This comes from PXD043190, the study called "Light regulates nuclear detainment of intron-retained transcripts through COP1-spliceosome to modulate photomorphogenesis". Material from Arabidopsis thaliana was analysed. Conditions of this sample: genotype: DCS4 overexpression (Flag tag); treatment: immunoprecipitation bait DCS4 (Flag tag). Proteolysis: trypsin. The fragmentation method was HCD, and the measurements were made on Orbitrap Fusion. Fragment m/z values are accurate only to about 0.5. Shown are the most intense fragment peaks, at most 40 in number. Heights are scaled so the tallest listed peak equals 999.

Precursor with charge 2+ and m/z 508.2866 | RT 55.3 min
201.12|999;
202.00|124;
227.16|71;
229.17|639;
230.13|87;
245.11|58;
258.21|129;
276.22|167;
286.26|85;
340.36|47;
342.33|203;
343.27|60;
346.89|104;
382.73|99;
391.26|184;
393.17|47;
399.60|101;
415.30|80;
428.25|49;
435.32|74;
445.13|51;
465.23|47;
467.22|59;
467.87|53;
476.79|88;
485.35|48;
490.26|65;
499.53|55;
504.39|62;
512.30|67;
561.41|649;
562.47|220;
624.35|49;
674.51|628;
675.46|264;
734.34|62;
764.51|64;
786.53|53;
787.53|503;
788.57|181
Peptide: DLLLGIDEK - 99%
Formula: C45H78N10O16 | Mass error: -1.1 ppm | Share of listed intensity explained: 74% | Bonds covered: 6 of 8 | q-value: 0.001 | Measured neutral mass: 1014.559 Da
Identified fragments:
201.12 a2
229.17 b2
258.21 y2-H2O
276.22 y2
342.33 b3
391.26 y3
499.53 precursor-H2O 2+
504.39 y4
512.30 b5
561.41 y5
562.47 y5 isotope
674.51 y6
675.46 y6 isotope
787.53 y7
788.57 y7 isotope